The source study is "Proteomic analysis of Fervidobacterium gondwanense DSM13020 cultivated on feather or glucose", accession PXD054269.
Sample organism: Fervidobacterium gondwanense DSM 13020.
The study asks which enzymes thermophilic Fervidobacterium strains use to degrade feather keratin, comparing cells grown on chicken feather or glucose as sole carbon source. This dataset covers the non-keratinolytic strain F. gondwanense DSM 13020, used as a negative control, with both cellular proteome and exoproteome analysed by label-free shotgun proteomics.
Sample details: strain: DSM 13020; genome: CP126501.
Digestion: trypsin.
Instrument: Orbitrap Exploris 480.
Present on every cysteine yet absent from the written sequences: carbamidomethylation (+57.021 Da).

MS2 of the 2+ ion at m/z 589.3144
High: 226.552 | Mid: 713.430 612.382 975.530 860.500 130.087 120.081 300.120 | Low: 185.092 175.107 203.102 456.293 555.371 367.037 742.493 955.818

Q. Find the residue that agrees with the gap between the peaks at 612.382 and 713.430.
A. The difference is 101.048, which corresponds to threonine (T), residue mass 101.048.

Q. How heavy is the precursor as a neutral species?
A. From (m/z − 1.00728) × 2 we get 1176.614 Da.

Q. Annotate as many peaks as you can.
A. {"120.081": "Imm-F", "175.107": "a2", "185.092": "b2-H2O", "203.102": "b2", "300.120": "b3-H2O", "456.293": "y4", "612.382": "y6", "713.430": "y7", "860.500": "y8", "975.530": "y9"}

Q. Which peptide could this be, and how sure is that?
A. TTDFTGVAPIR
Confidence in the match: 99%